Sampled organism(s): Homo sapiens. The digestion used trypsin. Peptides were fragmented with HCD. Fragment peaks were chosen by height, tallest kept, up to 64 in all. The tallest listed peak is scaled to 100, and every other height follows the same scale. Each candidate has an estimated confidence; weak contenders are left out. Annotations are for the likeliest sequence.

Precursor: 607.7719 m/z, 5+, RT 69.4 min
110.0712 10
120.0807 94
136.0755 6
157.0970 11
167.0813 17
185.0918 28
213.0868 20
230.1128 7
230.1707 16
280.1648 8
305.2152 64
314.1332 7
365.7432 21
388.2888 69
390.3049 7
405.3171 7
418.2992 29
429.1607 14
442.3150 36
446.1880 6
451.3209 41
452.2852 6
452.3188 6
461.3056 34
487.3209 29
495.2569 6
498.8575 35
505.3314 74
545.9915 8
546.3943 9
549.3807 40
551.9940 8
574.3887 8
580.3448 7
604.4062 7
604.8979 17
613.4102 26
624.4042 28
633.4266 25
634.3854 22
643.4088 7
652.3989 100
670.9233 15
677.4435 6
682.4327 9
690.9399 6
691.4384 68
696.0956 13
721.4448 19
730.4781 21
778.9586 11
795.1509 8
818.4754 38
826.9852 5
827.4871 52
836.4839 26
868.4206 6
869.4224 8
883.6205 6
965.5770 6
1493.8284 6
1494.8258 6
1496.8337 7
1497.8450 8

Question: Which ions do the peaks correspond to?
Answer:
- b3+, 652.3989
- immonium F, 120.0807
- b2+, 505.3314
- b7++, 691.4384
- tag ion, 305.2152
- y9++, 827.4871
- y1+, 451.3209
- y4++, 549.3807
- b5-H2O+, 818.4754
- y2++, 442.3150
- y3++, 498.8575
- b1+, 418.2992
- b2-H2O+, 487.3209
- PS internal, 185.0918
- a3+, 624.4042
- y5++, 613.4102
- b5+, 836.4839
- SIK(tmtpro) internal, 633.4266
- b3-H2O+, 634.3854
- PSIK(tmtpro) internal, 730.4781
- PD internal, 213.0868
- y7++, 721.4448
- y5-NH3++, 604.8979
- PS-H2O internal, 167.0813
- y6++, 670.9233
- PDTD internal, 429.1607
- y10+++, 696.0956
- PS-CO internal, 157.0970
- y8++, 778.9586
- b7-H2O++, 682.4327
- IK(tmtpro) internal, 546.3943
- y13+++, 795.1509
- y9+++, 551.9940
- y5-H2O++, 604.4062
- QT internal, 230.1128
- PDT internal, 314.1332
- a1+, 390.3049
- y2+, 883.6205
- TDQT internal, 446.1880

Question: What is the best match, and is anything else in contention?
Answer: (tmtpro)-LSFPSIK(tmtpro)PDTDQTLK(tmtpro)K(tmtpro)
Certainty: 0.99
Close rivals: none close